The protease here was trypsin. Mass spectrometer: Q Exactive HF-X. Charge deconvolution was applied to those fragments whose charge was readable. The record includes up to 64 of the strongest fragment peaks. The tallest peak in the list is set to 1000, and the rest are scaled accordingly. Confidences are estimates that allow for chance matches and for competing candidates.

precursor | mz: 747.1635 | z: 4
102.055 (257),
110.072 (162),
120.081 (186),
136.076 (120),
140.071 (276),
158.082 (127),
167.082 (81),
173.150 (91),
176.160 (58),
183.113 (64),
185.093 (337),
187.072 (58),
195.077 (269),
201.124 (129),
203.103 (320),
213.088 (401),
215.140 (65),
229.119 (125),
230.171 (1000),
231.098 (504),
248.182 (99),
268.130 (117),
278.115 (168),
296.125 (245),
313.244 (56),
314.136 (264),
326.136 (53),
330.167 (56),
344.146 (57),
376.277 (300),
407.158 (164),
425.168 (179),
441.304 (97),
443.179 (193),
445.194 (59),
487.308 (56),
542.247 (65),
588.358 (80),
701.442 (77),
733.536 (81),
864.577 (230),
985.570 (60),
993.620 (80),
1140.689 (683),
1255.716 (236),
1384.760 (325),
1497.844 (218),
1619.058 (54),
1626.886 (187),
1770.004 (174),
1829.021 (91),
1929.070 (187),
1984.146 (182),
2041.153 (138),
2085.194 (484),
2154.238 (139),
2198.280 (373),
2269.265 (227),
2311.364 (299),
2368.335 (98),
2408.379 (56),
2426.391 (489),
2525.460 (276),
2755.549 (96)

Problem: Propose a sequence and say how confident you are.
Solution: ETTEVDLLTK[+229.1629]ELEDFEMK[+229.1629]K[+229.1629] (99%)

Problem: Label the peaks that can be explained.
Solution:
230.171 tag ion
1140.689 y5
231.098 b2
2426.391 y14
2085.194 y11
213.088 b2-18
2198.280 y12
1384.760 y7
203.103 a2
376.277 y1
2311.364 y13
2525.460 y15
314.136 b3-18
102.055 a1
1255.716 y6
864.577 y3
1497.844 y8
443.179 b4-18
1626.886 y9
120.081 imm. F
1984.146 y10
201.124 int EV-28
229.119 int EV
2755.549 y17
733.536 y2
588.358 int TK[+229.1629]E
993.620 y4
701.442 int LTK[+229.1629]E
215.140 int LT
542.247 b5-18
445.194 int TEVD
344.146 int EVD
2408.379 y14-18
330.167 int TEV
487.308 int K[+229.1629]E
326.136 int EVD-18

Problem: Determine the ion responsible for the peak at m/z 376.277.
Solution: The signal at m/z 376.277 corresponds to y1, namely the last residue (K), charge 1+.